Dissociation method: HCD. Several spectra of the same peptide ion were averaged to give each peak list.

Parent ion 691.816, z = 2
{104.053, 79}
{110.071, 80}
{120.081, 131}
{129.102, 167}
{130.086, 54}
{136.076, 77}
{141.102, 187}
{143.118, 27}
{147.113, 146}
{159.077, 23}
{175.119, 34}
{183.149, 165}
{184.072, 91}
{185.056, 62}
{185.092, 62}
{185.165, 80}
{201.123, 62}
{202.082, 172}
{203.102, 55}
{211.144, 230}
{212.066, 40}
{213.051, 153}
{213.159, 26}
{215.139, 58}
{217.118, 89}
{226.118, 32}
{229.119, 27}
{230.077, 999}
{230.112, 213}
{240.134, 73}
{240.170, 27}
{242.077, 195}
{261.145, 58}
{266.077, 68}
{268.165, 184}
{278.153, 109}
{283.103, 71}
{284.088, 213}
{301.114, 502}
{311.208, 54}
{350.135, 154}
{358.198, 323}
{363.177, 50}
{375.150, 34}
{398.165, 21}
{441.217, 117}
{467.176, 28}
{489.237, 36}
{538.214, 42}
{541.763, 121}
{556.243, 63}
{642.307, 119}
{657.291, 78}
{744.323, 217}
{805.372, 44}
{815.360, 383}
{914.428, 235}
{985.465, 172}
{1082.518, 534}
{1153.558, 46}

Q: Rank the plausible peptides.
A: {"NDAPAVASTDYMK": "99%"}

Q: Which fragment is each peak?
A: 104.053 M immonium; 129.102 y(1)-H2O; 130.086 y(1)-NH3; 136.076 Y immonium; 147.113 y(1); 159.077 int(AS); 202.082 a(2); 212.066 b(2)-H2O; 213.051 b(2)-NH3; 230.077 b(2); 240.134 int(APA); 268.165 int(PAV); 278.153 y(2); 283.103 b(3)-H2O; 284.088 b(3)-NH3; 301.114 b(3); 375.150 int(ASTD); 398.165 b(4); 441.217 y(3); 467.176 int(STDY); 541.763 y(10)^2; 556.243 y(4); 657.291 y(5); 744.323 y(6); 815.360 y(7); 914.428 y(8); 985.465 y(9); 1082.518 y(10); 1153.558 y(11)

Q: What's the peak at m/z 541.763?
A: The ion y(10)^2 gives the peak at m/z 541.763; it corresponds to the last 10 residues (PAVASTDYMK), charge 2+.

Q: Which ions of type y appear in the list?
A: y1, y2, y3, y4, y5, y6, y7, y8, y9, y10 and y11.